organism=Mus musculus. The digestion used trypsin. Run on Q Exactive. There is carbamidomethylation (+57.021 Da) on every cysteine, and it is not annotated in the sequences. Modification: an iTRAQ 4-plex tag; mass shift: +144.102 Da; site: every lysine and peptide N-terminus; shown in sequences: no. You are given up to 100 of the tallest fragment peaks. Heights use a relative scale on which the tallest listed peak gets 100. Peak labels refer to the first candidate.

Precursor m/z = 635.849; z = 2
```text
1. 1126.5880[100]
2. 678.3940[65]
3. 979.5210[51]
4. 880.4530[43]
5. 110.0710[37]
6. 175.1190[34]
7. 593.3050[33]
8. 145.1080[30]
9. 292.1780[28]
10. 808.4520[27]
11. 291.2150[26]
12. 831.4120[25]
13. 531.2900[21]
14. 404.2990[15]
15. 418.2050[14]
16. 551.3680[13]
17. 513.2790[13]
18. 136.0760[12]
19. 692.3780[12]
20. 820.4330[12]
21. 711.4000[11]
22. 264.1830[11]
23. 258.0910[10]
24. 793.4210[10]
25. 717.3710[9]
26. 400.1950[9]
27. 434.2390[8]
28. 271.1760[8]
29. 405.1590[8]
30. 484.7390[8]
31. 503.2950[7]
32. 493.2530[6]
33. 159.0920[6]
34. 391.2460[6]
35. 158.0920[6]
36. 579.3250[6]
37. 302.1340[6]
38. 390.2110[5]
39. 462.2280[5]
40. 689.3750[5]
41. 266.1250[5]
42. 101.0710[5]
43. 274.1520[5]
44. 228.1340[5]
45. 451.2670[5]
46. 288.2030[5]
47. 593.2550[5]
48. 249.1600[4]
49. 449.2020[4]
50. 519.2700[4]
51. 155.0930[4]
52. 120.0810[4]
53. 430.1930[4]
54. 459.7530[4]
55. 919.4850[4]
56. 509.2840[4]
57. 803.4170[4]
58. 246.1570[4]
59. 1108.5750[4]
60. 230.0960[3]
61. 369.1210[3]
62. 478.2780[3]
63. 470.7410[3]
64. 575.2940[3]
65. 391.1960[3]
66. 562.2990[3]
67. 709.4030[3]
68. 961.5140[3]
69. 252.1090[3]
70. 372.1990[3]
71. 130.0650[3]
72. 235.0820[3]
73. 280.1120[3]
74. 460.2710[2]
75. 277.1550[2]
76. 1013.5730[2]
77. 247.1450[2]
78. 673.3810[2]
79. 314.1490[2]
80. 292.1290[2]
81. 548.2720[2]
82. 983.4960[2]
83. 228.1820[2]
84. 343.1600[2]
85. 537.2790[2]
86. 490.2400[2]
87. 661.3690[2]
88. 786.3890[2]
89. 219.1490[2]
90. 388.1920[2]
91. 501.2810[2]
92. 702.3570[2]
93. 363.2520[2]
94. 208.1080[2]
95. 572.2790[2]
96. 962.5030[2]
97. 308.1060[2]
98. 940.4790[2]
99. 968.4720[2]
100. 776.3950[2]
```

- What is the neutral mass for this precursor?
  The neutral mass is 1269.683 Da, from (m/z − 1.00728) × 2.

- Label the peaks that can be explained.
  175.1190 [y1 +R]; 288.2030 [y2 +L]; 451.2670 [y3 +Y]; 579.3250 [y4 +Q]; 678.3940 [y5 +V]; 793.4210 [y6 +D]; 880.4530 [y7 +S]; 979.5210 [y8 +V]; 292.1780 [b1 +F]; 391.2460 [b2 +V]; 478.2780 [b3 +S]; 593.3050 [b4 +D]; 692.3780 [b5 +V]; 820.4330 [b6 +Q]; 983.4960 [b7 +Y]; 158.0920 [y1-NH3]; 271.1760 [y2-NH3]; 434.2390 [y3-NH3]; 562.2990 [y4-NH3]; 661.3690 [y5-NH3]; 776.3950 [y6-NH3]; 961.5140 [y8-H2O]; 962.5030 [y8-NH3]; 460.2710 [b3-H2O]; 575.2940 [b4-H2O]; 264.1830 [a1]; 363.2520 [a2]; 228.1340 [internal VQ]; 249.1600 [internal YL-CO]; 277.1550 [internal YL]; 292.1290 [internal QY]; 302.1340 [internal VSD]; 343.1600 [internal DVQ]; 391.1960 [internal VQY]; 430.1930 [internal SDVQ]; 101.0710 [Imm-Q]; 120.0810 [Imm-F]; 136.0760 [Imm-Y]; 145.1080 [intact tag]

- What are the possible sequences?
  FVSDVQYLR
How sure: confident, 99%

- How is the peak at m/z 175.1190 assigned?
  The peak at m/z 175.1190 comes from y1, that is, the last residue (R), charge 1+.

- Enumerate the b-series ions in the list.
  b1, b2, b3, b4, b5, b6 and b7.

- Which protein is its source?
  RING-type E3 ubiquitin transferase (Marchf10, E9PX79), residues 11 to 19.

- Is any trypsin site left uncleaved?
  The peptide contains none.